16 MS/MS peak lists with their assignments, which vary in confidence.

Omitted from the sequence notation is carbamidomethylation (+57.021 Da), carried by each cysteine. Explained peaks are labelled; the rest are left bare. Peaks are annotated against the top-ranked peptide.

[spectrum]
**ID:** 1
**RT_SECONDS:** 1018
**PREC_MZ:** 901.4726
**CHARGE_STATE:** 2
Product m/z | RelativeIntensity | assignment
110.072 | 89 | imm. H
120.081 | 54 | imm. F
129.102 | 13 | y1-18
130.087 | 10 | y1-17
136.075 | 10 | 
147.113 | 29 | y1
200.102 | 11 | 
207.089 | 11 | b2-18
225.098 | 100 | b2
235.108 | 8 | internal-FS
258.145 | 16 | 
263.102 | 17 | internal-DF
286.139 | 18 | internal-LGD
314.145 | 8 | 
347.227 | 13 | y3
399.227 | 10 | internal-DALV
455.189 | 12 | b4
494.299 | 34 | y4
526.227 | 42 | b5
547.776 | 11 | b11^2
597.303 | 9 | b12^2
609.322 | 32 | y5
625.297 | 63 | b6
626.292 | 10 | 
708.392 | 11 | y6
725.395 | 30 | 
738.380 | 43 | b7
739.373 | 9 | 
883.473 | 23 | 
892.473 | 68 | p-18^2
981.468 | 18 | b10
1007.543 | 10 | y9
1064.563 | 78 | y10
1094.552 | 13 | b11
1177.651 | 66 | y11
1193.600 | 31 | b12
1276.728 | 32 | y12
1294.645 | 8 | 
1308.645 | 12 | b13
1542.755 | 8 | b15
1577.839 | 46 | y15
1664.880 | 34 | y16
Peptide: HSTEAVLGDALVDFSLK (confident, 99%)

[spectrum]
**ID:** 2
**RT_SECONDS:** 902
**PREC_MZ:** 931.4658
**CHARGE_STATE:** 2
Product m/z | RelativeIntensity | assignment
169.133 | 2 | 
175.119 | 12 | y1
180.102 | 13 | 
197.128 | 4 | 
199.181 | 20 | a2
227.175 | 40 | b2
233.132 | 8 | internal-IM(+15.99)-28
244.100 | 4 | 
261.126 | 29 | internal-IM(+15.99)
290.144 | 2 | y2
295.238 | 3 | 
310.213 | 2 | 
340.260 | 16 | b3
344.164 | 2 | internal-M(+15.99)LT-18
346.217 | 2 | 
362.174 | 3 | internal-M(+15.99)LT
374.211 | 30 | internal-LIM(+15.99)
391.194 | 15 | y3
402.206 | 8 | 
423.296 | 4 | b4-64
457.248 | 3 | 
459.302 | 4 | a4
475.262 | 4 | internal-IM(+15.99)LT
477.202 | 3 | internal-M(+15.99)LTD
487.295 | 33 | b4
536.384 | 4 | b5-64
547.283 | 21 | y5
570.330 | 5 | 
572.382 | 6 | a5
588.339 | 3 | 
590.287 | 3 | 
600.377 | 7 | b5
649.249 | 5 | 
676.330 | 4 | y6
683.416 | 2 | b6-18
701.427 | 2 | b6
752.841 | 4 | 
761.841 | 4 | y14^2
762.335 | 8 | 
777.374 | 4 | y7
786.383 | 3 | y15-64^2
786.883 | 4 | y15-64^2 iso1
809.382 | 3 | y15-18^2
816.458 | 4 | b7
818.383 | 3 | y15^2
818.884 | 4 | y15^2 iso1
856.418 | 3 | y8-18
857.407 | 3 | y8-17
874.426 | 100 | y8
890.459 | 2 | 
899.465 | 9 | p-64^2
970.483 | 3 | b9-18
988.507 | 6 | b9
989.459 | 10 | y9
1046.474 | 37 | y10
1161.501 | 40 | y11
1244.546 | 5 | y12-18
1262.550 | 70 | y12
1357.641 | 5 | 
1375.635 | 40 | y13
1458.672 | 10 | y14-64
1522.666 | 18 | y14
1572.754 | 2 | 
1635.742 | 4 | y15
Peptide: ILIM(+15.99)LTDGDPTEGVTDR (confident, 99%)

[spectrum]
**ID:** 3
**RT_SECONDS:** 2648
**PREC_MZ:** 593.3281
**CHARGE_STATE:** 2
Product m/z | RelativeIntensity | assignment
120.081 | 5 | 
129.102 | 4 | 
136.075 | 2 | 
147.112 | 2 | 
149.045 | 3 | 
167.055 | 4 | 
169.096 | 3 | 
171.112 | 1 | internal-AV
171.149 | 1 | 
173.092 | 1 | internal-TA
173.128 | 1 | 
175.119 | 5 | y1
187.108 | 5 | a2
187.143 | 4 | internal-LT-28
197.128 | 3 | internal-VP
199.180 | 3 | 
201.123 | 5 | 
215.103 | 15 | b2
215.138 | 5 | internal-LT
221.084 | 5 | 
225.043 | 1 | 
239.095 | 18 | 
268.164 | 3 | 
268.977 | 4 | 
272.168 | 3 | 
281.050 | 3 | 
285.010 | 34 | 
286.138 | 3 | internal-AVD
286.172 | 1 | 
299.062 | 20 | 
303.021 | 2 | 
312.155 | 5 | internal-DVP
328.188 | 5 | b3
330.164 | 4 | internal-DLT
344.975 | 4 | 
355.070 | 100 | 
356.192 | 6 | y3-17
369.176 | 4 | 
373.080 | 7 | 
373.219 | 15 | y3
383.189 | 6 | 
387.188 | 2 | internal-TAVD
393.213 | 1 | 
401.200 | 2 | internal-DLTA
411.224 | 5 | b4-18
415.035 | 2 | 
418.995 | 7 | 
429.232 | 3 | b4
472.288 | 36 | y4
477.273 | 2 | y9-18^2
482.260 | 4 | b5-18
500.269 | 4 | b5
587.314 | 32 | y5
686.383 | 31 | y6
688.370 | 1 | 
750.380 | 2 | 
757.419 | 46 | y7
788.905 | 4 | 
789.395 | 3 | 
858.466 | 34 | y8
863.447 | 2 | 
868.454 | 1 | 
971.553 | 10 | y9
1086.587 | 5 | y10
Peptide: VDLTAVDVPTR (confident, 99%)

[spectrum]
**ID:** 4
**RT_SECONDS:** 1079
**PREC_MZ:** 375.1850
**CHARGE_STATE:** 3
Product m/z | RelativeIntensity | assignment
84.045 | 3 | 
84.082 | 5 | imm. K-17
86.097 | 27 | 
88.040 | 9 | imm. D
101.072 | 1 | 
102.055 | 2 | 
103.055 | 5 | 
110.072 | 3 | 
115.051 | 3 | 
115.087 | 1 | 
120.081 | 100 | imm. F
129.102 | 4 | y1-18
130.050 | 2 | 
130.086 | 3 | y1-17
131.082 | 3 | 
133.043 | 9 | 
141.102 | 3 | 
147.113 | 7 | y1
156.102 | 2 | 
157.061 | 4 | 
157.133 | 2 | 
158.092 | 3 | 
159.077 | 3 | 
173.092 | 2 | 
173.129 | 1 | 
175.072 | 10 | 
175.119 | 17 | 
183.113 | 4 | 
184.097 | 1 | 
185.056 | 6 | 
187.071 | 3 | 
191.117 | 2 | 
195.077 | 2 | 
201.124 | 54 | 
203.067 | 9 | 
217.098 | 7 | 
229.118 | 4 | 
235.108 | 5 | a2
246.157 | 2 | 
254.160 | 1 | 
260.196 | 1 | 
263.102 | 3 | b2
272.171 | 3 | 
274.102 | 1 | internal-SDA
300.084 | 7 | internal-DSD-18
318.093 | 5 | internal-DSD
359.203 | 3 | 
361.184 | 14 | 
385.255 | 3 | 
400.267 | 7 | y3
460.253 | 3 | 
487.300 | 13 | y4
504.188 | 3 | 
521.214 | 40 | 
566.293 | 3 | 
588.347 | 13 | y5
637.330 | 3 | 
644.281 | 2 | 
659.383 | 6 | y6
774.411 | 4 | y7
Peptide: FDSDATSPRK (confident, 99%)

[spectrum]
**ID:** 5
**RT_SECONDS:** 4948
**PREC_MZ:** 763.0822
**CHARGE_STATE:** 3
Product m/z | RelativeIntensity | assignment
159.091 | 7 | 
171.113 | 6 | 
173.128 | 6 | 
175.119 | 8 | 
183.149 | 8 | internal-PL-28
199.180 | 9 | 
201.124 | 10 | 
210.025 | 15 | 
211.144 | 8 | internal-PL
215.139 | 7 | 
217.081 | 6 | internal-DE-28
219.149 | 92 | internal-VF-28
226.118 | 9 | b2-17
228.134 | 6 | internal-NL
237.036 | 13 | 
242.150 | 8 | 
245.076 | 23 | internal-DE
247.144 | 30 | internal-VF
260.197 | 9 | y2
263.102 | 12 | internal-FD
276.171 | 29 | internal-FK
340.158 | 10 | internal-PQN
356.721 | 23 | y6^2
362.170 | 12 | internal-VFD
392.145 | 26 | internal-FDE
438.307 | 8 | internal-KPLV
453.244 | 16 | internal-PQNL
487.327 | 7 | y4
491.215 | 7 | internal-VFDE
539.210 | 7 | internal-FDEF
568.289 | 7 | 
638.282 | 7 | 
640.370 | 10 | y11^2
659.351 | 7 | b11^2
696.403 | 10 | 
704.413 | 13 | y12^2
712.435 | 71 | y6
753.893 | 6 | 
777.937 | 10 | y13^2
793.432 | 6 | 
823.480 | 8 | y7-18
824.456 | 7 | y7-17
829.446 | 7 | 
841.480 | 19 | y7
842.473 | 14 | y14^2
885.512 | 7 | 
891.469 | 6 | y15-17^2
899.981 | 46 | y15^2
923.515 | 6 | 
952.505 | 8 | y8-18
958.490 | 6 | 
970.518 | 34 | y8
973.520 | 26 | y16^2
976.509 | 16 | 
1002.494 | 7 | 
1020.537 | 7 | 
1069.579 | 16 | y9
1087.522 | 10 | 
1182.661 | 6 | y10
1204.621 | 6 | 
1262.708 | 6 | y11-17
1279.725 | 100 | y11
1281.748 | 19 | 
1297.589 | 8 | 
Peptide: (+43.01)-AKVFDEFKPLVEEPQNLIK (probable, 95%)

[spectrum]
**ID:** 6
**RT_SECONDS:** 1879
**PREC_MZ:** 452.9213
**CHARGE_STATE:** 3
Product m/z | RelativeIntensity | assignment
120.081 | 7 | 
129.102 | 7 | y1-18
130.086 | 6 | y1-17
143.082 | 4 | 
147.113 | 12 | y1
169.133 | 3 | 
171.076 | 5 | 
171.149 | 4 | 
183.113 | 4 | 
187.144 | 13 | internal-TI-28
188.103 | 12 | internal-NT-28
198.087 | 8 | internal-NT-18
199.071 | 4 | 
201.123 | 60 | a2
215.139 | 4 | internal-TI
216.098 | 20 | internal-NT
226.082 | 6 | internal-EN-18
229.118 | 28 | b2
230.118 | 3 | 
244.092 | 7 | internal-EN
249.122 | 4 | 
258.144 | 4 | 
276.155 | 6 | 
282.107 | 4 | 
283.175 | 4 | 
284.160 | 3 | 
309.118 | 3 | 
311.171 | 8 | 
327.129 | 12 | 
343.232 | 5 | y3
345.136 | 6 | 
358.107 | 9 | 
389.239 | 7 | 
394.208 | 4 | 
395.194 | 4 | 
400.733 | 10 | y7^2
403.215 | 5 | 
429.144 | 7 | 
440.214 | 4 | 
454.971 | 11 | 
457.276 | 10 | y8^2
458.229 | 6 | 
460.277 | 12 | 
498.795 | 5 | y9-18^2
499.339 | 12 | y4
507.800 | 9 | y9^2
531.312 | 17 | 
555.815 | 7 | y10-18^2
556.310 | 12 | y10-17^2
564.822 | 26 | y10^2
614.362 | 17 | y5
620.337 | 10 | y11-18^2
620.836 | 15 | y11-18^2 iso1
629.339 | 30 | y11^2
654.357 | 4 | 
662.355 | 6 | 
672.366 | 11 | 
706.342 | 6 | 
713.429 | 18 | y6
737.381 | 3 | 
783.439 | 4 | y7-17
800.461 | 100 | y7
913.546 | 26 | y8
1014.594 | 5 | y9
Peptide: VENTISVDRPVK (confident, 99%)

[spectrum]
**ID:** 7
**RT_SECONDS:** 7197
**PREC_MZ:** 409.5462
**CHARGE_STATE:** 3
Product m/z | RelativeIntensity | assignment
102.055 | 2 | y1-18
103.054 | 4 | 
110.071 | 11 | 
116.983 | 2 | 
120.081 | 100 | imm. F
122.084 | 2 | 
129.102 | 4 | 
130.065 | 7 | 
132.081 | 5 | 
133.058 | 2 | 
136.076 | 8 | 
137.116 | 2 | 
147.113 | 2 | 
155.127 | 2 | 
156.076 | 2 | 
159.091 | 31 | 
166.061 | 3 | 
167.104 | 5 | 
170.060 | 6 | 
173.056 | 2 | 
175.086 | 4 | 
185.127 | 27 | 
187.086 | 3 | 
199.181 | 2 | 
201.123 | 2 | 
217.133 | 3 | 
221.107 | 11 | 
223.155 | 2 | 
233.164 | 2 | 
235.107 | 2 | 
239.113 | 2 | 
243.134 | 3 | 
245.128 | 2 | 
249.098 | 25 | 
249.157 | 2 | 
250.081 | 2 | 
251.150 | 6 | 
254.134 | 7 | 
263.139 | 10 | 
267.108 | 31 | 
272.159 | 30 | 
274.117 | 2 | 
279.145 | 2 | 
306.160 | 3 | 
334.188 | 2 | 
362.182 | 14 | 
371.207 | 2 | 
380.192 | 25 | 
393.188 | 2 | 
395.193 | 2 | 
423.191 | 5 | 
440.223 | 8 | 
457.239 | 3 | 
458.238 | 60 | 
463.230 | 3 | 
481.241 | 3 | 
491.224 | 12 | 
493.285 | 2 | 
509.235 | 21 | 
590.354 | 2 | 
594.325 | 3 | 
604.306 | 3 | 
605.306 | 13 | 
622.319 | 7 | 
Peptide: TFIQN(+0.98)IEIFT (unlikely, 25%); alternatively TFIQNIEIFT at M+1 (unlikely, 25%); alternatively TFIQ(+0.98)NIEIFT (unlikely, 10%)

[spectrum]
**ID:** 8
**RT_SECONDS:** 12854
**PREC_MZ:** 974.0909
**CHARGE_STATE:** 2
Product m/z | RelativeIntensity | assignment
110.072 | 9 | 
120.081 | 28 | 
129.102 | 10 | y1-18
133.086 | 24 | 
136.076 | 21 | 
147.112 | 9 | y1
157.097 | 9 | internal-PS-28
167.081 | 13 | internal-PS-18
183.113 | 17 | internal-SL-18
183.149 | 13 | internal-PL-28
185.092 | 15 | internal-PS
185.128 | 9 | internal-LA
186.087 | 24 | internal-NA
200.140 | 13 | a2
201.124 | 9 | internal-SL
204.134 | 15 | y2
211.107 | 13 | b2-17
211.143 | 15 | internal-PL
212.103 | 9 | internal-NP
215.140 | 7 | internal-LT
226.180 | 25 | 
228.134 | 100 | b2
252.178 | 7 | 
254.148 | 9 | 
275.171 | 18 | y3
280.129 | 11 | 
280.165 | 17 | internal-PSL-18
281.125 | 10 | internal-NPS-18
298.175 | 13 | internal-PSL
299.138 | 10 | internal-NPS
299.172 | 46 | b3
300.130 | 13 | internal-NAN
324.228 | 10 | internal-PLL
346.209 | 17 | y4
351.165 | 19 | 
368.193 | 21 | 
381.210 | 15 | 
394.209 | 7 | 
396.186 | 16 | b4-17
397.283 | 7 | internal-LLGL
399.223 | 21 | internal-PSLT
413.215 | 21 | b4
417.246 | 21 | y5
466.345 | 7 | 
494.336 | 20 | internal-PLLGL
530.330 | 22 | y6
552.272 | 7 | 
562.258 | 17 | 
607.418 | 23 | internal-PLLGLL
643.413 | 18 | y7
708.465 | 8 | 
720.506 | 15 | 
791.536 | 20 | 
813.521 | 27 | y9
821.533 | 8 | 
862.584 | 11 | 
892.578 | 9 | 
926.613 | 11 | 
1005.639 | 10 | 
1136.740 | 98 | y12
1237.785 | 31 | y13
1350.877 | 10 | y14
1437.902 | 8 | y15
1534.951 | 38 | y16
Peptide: LNANPSLTPLLGLLLAAAGK (confident, 99%)

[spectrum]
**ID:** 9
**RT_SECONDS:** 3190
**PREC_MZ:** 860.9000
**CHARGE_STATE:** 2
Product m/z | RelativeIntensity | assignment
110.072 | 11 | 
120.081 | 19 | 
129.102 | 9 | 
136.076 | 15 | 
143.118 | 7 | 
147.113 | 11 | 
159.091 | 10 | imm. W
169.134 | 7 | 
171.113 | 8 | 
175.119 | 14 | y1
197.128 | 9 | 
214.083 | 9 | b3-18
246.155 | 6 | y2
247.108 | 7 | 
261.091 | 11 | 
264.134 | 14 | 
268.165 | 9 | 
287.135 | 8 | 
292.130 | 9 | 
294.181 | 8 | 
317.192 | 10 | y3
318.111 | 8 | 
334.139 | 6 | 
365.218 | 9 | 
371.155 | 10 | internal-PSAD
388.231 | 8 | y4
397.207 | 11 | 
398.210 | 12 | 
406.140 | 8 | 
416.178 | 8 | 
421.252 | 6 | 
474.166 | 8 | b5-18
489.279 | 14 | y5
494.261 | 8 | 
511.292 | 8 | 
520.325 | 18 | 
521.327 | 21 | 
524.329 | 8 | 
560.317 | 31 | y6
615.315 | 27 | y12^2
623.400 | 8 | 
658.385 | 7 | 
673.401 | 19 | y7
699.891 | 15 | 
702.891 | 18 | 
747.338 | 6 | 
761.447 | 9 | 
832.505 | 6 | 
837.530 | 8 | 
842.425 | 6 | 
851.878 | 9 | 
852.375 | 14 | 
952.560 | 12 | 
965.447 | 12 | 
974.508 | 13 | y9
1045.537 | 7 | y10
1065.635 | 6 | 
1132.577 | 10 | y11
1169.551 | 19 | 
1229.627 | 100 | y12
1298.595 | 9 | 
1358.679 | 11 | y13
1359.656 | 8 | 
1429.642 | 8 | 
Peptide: GSSMEPSADWLATAAAR (confident, 99%)

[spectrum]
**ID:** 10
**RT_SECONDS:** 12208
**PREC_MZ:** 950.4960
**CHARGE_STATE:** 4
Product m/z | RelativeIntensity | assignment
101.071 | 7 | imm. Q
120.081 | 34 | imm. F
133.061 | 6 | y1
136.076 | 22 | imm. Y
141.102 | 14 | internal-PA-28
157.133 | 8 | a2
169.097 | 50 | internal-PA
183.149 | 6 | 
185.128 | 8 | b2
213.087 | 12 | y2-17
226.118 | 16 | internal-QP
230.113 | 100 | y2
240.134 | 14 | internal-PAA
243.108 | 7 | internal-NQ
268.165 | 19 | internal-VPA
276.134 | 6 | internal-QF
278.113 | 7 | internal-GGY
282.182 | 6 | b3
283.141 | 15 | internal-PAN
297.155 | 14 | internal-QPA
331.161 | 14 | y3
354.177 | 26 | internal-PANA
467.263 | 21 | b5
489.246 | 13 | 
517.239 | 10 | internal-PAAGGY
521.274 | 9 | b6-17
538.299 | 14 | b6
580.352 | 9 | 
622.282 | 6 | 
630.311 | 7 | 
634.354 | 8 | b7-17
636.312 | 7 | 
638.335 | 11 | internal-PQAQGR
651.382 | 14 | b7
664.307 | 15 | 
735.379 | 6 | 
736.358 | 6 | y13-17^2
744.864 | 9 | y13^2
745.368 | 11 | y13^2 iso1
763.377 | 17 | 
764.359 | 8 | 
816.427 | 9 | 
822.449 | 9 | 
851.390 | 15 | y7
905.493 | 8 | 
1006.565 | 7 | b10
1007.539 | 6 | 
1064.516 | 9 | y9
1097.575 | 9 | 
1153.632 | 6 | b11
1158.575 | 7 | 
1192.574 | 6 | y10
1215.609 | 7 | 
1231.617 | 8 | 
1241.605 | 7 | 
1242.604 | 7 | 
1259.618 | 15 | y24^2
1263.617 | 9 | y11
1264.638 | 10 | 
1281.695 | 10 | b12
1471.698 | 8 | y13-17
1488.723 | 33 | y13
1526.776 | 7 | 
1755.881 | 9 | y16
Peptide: ALPANAILNQFQPAAGGYFVPAVPQAQGRPPYYTPN (probable, 90%)

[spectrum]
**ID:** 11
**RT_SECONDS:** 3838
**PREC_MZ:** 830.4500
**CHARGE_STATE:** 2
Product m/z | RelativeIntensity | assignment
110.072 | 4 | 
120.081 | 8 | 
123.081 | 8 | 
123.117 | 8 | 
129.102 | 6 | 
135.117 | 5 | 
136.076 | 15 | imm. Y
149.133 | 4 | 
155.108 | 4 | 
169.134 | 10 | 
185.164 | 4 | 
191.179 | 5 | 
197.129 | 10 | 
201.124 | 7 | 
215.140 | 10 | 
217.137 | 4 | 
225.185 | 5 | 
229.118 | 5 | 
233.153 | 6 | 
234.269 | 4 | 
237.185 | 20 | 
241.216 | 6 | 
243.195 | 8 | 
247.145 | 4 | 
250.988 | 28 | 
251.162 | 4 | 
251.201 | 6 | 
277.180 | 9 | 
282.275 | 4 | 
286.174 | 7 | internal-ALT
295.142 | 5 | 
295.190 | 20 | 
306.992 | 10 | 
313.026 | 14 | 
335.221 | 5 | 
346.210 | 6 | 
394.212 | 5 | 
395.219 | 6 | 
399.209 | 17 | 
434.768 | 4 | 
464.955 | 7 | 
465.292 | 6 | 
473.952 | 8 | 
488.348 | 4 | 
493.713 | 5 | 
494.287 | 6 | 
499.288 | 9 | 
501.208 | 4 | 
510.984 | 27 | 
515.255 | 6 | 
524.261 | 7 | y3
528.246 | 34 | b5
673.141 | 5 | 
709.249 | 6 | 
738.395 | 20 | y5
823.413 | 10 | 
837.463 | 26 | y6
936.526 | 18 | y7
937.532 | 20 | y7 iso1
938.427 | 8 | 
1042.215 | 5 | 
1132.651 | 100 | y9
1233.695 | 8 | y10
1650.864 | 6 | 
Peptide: (-17.03)-QMALTPVVVTLWYR (probable, 90%)

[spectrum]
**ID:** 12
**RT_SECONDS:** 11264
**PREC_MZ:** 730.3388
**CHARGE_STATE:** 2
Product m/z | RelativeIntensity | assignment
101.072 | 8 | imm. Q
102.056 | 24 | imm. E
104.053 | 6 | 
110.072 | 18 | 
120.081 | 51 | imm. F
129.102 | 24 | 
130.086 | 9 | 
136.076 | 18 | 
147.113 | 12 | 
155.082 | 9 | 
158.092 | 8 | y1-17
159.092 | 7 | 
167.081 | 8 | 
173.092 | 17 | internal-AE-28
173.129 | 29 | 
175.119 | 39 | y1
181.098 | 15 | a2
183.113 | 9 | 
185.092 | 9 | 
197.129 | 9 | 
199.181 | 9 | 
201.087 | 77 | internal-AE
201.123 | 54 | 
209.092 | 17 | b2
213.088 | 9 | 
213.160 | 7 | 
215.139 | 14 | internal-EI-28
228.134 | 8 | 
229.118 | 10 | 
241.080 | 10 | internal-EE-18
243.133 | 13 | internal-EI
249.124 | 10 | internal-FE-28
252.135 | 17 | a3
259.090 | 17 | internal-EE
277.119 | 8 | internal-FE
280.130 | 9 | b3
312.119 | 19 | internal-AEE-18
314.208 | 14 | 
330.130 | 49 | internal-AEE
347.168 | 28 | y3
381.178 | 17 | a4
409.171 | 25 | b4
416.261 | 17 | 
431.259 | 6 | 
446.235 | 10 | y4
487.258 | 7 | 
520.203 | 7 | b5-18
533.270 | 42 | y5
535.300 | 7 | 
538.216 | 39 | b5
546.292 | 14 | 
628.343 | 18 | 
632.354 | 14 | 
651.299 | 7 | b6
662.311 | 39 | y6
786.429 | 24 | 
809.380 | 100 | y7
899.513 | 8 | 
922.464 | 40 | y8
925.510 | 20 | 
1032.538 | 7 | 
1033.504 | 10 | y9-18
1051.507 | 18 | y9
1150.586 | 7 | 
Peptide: (-17.03)-QPAEEIFESVGDR (confident, 99%)

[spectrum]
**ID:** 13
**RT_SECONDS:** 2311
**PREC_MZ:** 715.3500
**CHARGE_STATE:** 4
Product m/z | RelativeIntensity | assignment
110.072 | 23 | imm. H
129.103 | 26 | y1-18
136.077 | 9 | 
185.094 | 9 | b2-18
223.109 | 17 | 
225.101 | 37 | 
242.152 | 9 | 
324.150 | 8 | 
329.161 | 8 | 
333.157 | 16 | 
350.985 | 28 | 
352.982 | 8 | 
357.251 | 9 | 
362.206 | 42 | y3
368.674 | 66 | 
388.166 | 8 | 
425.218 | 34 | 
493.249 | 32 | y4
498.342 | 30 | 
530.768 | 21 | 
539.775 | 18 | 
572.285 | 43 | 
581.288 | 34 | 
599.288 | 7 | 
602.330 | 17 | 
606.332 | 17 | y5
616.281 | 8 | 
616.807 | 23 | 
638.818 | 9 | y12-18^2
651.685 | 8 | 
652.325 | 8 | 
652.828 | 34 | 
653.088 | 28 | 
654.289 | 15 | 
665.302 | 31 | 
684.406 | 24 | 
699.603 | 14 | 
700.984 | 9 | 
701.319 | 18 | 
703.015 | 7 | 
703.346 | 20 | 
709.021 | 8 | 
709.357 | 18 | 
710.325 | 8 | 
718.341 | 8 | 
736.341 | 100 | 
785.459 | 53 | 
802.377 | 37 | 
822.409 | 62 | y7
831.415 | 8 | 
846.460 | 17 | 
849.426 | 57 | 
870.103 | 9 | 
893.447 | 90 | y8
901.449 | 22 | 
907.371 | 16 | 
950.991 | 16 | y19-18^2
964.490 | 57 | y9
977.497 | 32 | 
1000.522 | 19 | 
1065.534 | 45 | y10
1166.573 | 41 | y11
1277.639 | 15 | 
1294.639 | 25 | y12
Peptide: TTAAAGSRHSPAGSQALQTTAASELMSQK (probable, 90%)

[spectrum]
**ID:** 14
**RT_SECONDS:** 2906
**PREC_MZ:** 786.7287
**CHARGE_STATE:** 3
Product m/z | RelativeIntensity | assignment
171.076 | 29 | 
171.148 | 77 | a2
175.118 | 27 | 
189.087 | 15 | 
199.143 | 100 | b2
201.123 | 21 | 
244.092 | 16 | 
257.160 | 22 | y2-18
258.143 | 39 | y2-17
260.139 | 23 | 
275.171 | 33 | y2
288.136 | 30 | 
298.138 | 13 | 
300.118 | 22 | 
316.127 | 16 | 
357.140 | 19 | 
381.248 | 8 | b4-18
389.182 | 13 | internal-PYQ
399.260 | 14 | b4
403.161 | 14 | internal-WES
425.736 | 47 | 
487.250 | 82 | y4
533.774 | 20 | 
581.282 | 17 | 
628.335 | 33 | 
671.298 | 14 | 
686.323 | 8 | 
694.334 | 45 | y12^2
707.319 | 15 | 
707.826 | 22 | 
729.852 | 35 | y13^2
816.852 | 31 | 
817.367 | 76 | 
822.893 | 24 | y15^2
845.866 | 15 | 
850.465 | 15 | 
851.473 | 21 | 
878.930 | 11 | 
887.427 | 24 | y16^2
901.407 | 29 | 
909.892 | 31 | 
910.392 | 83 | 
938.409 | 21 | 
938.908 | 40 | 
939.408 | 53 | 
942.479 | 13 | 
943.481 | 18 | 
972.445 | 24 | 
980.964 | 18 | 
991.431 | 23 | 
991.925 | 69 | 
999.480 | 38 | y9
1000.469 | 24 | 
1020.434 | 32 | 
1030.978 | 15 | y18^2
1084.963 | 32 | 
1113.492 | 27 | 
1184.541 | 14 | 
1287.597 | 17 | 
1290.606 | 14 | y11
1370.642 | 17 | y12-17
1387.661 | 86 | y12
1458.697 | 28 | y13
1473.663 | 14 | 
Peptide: VVVTWESVAPYQGPSRDPDQK (confident, 99%)

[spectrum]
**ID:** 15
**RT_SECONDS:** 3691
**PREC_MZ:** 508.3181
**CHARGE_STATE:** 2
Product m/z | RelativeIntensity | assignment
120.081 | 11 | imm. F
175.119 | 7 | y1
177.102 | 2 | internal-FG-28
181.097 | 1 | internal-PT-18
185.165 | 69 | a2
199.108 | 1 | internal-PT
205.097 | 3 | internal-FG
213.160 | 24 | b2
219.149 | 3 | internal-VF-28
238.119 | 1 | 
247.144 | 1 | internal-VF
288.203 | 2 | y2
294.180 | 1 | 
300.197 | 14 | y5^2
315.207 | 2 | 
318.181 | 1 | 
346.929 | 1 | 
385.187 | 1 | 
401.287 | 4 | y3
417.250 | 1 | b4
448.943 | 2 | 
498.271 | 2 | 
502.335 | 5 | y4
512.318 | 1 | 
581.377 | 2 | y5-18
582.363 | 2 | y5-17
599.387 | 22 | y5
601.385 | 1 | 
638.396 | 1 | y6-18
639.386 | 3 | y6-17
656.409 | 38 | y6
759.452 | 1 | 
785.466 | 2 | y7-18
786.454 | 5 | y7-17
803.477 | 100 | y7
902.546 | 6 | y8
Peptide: IVFGPTLLR (confident, 99%)

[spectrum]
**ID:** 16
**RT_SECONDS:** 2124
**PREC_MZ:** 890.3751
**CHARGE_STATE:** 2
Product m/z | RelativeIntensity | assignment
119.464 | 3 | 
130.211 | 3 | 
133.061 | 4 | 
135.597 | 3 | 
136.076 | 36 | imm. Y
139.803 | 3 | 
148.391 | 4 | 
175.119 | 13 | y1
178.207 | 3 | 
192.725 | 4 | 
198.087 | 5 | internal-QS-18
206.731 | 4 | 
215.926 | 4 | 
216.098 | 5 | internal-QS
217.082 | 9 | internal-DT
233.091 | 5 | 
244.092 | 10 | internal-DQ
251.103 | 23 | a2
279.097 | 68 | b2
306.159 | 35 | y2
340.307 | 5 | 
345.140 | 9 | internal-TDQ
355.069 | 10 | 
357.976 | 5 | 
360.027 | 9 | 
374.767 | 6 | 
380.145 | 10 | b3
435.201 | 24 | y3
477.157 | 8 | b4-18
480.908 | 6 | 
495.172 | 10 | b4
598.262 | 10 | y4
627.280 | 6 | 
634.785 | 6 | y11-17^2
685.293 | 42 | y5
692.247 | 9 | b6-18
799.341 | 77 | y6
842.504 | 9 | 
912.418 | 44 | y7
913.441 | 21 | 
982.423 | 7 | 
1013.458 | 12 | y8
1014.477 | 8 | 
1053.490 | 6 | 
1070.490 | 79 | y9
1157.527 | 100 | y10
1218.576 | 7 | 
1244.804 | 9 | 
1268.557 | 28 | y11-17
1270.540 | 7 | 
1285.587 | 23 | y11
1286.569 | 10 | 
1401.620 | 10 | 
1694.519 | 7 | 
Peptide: YDTDQSGTINSYEMR (confident, 99%)

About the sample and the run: The sample is from Homo sapiens. Fragmentation by HCD.